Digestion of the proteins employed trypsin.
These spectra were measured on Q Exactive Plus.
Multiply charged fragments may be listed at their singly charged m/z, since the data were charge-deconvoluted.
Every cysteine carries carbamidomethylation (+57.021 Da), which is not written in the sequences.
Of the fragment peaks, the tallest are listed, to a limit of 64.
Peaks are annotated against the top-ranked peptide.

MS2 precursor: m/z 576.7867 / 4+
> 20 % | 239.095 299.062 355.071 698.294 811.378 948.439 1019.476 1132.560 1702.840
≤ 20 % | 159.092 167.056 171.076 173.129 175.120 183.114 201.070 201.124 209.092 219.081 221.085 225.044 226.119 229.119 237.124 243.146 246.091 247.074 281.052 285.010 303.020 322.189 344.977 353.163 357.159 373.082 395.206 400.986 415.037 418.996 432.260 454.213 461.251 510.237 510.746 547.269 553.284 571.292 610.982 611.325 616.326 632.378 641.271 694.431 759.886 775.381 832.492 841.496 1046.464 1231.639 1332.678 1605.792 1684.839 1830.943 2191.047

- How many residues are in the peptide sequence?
  20 amino acid residues.

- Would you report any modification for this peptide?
  No.

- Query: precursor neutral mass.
  2303.118 Da. Working: subtract the proton mass 1.00728 from the m/z, then multiply by 4.

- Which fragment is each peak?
  immonium W at 159.092; y1+ at 175.120; a2+ at 201.124; int(DM-CO) at 219.081; b2+ at 229.119; int(NK) at 243.146; int(MN) at 246.091; int(DM) at 247.074; int(LAH) at 322.189; y3+ at 395.206; y4+ at 510.237; int(PSWTV) at 571.292; y16+++ at 610.982; y5+ at 641.271; y6+ at 698.294; y13++ at 759.886; y7+ at 811.378; y8+ at 948.439; y9+ at 1019.476; y10+ at 1132.560; y11+ at 1231.639; y12+ at 1332.678; y14+ at 1605.792; y15-H2O+ at 1684.839; y15+ at 1702.840; y16+ at 1830.943; y19+ at 2191.047

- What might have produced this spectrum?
  LDMNKPSWTVLAHIGMDGYR (near certain)

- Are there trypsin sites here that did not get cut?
  Zero missed sites.